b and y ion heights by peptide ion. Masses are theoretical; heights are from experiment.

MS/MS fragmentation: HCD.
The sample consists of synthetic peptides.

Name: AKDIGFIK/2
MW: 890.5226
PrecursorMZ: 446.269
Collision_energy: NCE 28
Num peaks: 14
147.113 19 y1
200.139 14 b2
260.197 11 y2
315.166 9 b3
407.265 3 y3
410.750 27 y7²⁺
428.250 3 b4
464.287 15 y4
485.272 1 b5
577.371 18 y5
632.340 8 b6
692.398 100 y6
745.424 5 b7
820.493 4 y7

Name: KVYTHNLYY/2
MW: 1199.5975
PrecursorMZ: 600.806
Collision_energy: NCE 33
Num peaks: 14
182.081 24 y1
228.171 3 b2
315.174 16 b5²⁺
345.145 33 y2
372.195 100 b6²⁺
428.737 38 b7²⁺
510.269 9 b8²⁺
709.330 8 y5
743.383 21 b6
810.378 3 y6
856.468 26 b7
973.441 7 y7
1019.531 5 b8
1072.510 4 y8

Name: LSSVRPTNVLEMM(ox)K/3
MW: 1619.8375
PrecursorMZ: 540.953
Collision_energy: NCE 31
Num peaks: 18
147.113 10 y1
201.123 22 b2
294.148 10 y2
334.161 2 y5²⁺
425.189 15 y3
428.238 4 b8²⁺
477.772 2 b9²⁺
543.325 1 b5
554.231 17 y4
617.818 7 y10²⁺
667.315 24 y5
710.868 88 y12²⁺
754.384 100 y13²⁺
766.384 4 y6
855.468 16 b8
954.537 11 b9
981.474 2 y8
1078.527 2 y9

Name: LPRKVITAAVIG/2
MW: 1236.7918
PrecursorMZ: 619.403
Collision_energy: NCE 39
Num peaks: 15
189.123 68 y2
211.144 5 b2
354.250 4 b6²⁺
367.245 14 b3
404.774 11 b7²⁺
440.292 37 b8²⁺
475.811 100 b9²⁺
495.340 9 b4
525.345 23 b10²⁺
594.409 31 b5
707.493 35 b6
808.540 15 b7
879.577 28 b8
950.615 89 b9
1049.683 43 b10

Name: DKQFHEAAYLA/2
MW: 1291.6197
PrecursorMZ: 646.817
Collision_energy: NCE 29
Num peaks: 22
203.139 64 y2
244.129 8 b2
366.202 7 y3
372.188 5 b3
393.182 5 b6²⁺
428.701 18 b7²⁺
464.220 73 b8²⁺
508.277 1 y5
519.256 4 b4
545.751 100 b9²⁺
589.304 1 y10²⁺
602.293 36 b10²⁺
637.319 3 y6
656.315 12 b5
774.378 5 y7
785.358 10 b6
856.395 13 b7
921.446 2 y8
927.432 54 b8
1049.505 2 y9
1090.495 82 b9
1203.579 3 b10

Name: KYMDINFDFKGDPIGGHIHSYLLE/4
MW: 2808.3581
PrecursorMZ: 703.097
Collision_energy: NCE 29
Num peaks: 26
148.060 100 y1
261.145 54 y2
292.166 5 b2
423.206 3 b3
503.256 2 y14³⁺
538.233 5 b4
624.324 4 y5
645.973 4 b17³⁺
651.317 6 b5
668.356 3 y12²⁺
720.357 5 y19³⁺
729.354 19 b19³⁺
737.837 25 b12²⁺
758.365 20 b20³⁺
765.360 3 b6
786.364 4 b13²⁺
796.394 3 y21³⁺
812.720 36 b21³⁺
818.428 8 y15²⁺
842.906 3 b14²⁺
850.414 42 b22³⁺
888.109 7 b23³⁺
968.457 4 b17²⁺
1011.526 3 y8
1027.455 10 b8
1174.524 4 b9

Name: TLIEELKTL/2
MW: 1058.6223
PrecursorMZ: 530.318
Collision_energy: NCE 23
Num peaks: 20
132.102 7 y1
215.139 83 b2
233.150 19 y2
328.223 16 b3
361.245 10 y3
366.711 1 y6²⁺
414.247 4 b7²⁺
423.253 36 y7²⁺
457.266 7 b4
464.771 4 b8²⁺
474.329 9 y4
479.795 4 y8²⁺
586.308 7 b5
603.371 18 y5
699.392 9 b6
732.414 56 y6
827.487 12 b7
845.498 100 y7
928.535 10 b8
958.582 2 y8

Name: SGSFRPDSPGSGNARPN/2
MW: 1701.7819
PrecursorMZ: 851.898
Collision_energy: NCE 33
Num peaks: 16
230.114 23 y2
232.093 3 b3
379.161 2 b4
535.262 24 b5
584.771 3 y12²⁺
659.295 3 b14²⁺
662.821 2 y13²⁺
736.355 2 y14²⁺
737.345 44 b15²⁺
747.342 100 b7
785.871 3 b16²⁺
834.374 23 b8
869.422 16 y9
956.454 65 y10
1168.534 28 y12
1317.582 3 b14

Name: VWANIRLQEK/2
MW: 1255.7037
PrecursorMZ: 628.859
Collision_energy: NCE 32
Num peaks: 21
147.113 17 y1
276.155 8 y2
286.155 43 b2
357.192 6 b3
404.214 2 y3
450.767 2 y7²⁺
471.235 3 b4
486.285 15 y8²⁺
517.298 5 y4
555.806 2 b9²⁺
579.325 60 y9²⁺
584.319 1 b5
673.399 10 y5
740.420 4 b6
786.483 8 y6
853.504 3 b7
900.526 25 y7
971.563 100 y8
981.563 9 b8
1110.605 8 b9
1157.643 10 y9

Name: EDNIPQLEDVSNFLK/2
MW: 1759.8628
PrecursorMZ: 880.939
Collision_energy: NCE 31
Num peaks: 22
147.113 3 y1
245.077 17 b2
260.197 3 y2
359.120 69 b3
407.265 3 y3
472.204 8 b4
521.308 4 y4
569.257 1 b5
596.814 1 y10²⁺
608.340 13 y5
645.340 32 y11²⁺
697.315 1 b6
701.882 1 y12²⁺
707.409 10 y6
810.399 1 b7
822.436 9 y7
939.442 1 b8
951.478 12 y8
1064.562 16 y9
1192.621 4 y10
1289.674 100 y11
1402.758 1 y12